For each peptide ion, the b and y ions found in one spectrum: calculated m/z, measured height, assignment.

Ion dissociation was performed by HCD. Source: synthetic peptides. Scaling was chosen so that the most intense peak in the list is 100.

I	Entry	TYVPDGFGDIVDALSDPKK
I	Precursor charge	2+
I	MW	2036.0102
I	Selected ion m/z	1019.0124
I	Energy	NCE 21
265.118;14 "b2"
364.187;9 "b3"
372.261;9 "y3"
487.287;1 "y4"
574.320;2 "y5"
576.266;1 "b5"
731.383;3 "y14(2+)"
758.441;4 "y7"
780.356;3 "b7"
837.423;100 "y16(2+)"
873.468;3 "y8"
886.957;19 "y17(2+)"
972.536;2 "y9"
1065.489;2 "b10"
1085.620;2 "y10"
1164.557;2 "b11"
1257.668;4 "y12"
1279.584;2 "b12"
1404.737;1 "y13"
1461.758;4 "y14"
1665.764;5 "b16"
1673.838;15 "y16"

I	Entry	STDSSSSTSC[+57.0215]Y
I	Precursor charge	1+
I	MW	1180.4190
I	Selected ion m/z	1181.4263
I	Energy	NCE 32
189.087;20 "b2"
304.114;35 "b3"
342.112;100 "y2"
391.146;42 "b4"
429.144;32 "y3"
478.178;25 "b5"
530.192;17 "y4"
565.210;20 "b6"
617.224;13 "y5"
652.242;11 "b7"
704.256;10 "y6"
753.290;8 "b8"
791.288;4 "y7"
840.322;4 "b9"
1000.352;3 "b10"

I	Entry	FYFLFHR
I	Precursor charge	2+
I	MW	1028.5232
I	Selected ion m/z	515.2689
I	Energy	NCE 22
175.119;7 "y1"
311.139;44 "b2"
312.178;8 "y2"
360.203;30 "y5(2+)"
441.735;18 "y6(2+)"
458.207;19 "b3"
459.246;26 "y3"
571.292;5 "b4"
572.330;31 "y4"
719.399;100 "y5"
855.419;5 "b6"
882.462;9 "y6"